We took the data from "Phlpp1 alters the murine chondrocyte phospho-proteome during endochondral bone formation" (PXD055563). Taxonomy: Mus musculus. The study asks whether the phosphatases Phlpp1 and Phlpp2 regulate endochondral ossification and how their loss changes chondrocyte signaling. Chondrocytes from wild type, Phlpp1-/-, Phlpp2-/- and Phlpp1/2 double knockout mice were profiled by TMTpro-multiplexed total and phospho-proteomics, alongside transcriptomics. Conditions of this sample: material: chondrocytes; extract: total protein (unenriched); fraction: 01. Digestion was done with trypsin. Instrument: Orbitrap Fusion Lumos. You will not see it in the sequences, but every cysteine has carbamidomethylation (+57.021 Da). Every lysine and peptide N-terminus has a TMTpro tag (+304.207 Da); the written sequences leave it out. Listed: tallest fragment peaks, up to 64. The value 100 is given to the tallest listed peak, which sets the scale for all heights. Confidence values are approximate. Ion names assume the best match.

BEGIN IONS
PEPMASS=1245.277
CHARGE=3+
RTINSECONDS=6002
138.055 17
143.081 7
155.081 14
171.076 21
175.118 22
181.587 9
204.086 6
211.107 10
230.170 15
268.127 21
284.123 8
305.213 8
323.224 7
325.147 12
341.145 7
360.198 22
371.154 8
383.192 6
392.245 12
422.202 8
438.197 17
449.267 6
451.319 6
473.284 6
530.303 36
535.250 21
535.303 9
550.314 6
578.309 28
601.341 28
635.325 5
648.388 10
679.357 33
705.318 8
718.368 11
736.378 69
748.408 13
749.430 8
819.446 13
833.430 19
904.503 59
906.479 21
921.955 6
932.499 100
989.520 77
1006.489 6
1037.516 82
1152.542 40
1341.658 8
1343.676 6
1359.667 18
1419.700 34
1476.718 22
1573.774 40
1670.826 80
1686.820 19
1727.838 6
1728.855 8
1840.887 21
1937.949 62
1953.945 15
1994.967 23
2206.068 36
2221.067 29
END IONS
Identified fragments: [(175.118, "y1"), (360.198, "y3"), (473.284, "y4"), (530.303, "y5"), (601.341, "y6"), (748.408, "y7"), (819.446, "y8"), (906.479, "y9"), (1037.516, "y10"), (1152.542, "y11"), (1419.700, "y14"), (1476.718, "y15"), (1573.774, "y16"), (1670.826, "y17"), (1727.838, "y18"), (1840.887, "y19"), (1937.949, "y20"), (1994.967, "y21"), (392.245, "b1"), (449.267, "b2"), (578.309, "b3"), (679.357, "b4"), (736.378, "b5"), (833.430, "b6"), (932.499, "b7"), (989.520, "b8"), (1359.667, "b12"), (718.368, "b5-H2O"), (1341.658, "b12-H2O"), (550.314, "a3"), (904.503, "a7"), (143.081, "internal GP[+15.9949]-CO"), (155.081, "internal GP"), (171.076, "internal GP[+15.9949]"), (211.107, "internal PP[+15.9949]"), (268.127, "internal P[+15.9949]GP"), (284.123, "internal GP[+15.9949]P[+15.9949]"), (341.145, "internal GP[+15.9949]P[+15.9949]G"), (371.154, "internal P[+15.9949]P[+15.9949]GS"), (383.192, "internal VGP[+15.9949]P[+15.9949]"), (422.202, "internal P[+15.9949]GPPG"), (438.197, "internal P[+15.9949]GPP[+15.9949]G"), (535.250, "internal P[+15.9949]GPP[+15.9949]GP"), (305.213, "tag ion"), (1728.855, "y18 13C")]
First choice: SGETGPVGP[+15.9949]P[+15.9949]GSP[+15.9949]GPP[+15.9949]GPP[+15.9949]GPPGPGIDMSAFAGLGQR
Conf.: 40%
Other possibilities: SGETGPVGP[+15.9949]P[+15.9949]GSPGPP[+15.9949]GP[+15.9949]P[+15.9949]GPPGPGIDMSAFAGLGQR [10%]; SGETGPVGP[+15.9949]P[+15.9949]GSPGP[+15.9949]P[+15.9949]GPP[+15.9949]GPPGPGIDMSAFAGLGQR [5%]; SGETGPVGPP[+15.9949]GSP[+15.9949]GP[+15.9949]P[+15.9949]GPP[+15.9949]GPPGPGIDMSAFAGLGQR [5%]
The site of the modification is ambiguous.
Measured neutral mass: 3732.809 Da